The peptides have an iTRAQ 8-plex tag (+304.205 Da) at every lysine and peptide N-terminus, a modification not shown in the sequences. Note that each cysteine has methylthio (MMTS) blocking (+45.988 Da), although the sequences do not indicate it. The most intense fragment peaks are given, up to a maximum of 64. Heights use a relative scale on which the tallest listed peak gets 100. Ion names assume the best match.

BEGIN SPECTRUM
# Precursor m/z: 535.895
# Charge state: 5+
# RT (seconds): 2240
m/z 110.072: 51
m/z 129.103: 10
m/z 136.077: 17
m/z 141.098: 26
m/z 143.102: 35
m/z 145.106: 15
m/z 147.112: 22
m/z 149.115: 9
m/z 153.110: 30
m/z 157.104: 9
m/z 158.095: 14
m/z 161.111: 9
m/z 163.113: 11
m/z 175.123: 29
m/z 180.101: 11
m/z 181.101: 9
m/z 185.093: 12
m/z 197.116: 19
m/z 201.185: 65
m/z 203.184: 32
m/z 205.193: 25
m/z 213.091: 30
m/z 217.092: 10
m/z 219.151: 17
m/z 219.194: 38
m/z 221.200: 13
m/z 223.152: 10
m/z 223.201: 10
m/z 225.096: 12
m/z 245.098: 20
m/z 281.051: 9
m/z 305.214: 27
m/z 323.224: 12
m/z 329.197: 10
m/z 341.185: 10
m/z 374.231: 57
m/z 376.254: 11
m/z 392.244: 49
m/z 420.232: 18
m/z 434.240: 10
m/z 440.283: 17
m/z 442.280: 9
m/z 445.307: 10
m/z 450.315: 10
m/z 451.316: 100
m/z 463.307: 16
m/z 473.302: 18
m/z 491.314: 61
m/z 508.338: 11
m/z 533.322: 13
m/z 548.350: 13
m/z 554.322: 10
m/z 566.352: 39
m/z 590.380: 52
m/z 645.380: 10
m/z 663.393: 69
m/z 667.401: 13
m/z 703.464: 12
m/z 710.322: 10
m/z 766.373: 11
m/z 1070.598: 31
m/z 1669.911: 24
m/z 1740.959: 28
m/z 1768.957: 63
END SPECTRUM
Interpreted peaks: {"y_1 +K": 451.32, "y_2 +D": 566.35, "y_3 +P": 663.39, "b_1 +S": 392.24, "b_2 +V": 491.31, "b_3 +V": 590.38, "b_4 +L": 703.46, "b_13": 1669.91, "b_14 +V": 1768.96, "y_3-H2O": 645.38, "b_2-H2O": 473.30, "a_14": 1740.96, "immonium H": 110.07, "whole tag": 305.21}
Best candidate: SVVLM[+15.9949]SHLGRPDGVPM[+15.9949]PDK - 98%
Cleavages seen: 9 of 18
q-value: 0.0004
Protein's organism: Homo sapiens

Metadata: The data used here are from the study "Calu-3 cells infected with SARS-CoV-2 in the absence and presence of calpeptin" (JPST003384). The sample derives from Homo sapiens. Sample details: strain: Calu-3; material: cells. The protein sample was treated with trypsin for digestion. Instrument used: TripleTOF 5600.